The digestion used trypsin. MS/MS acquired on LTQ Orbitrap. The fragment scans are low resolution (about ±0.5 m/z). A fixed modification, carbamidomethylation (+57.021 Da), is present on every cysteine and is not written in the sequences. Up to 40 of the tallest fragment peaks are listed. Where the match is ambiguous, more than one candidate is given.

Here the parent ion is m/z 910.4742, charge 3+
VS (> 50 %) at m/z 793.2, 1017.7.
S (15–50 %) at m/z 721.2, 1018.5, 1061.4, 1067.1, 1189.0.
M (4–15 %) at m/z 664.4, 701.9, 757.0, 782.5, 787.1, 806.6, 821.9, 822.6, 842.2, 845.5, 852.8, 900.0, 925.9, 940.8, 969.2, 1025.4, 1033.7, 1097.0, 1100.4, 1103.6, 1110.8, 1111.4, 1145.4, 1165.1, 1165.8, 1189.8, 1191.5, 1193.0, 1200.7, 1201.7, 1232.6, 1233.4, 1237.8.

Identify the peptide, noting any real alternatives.
APSPSASPSPAAGIPGAPLGLLRPPS[Phospho]AGR (very strong)

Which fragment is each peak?
721.2 -> y15-H3PO4 2+ or y14 2+, 782.5 -> b9, 793.2 -> y25 3+ or y26-H3PO4 3+, 925.9 -> y19 2+ or y20-H3PO4 2+, 969.2 -> y21-H3PO4 2+, 1018.5 -> y21 2+, 1033.7 -> b23 2+, 1061.4 -> y23-H3PO4 2+, 1097.0 -> y24-H3PO4 2+, 1103.6 -> y10, 1165.1 -> b26-H3PO4 2+, 1189.0 -> y25 2+ or y26-H3PO4 2+, 1191.5 -> b14, 1200.7 -> b27-H3PO4 2+, 1237.8 -> y26 2+

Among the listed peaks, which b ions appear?
b9, b14 and b23.

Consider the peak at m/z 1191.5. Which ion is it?
The identity of the m/z 1191.5 peak is b14: the first 14 residues (APSPSASPSPAAGI), charge 1+.

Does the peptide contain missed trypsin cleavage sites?
Missed cleavages: none.

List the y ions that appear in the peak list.
y10, y21 and y26.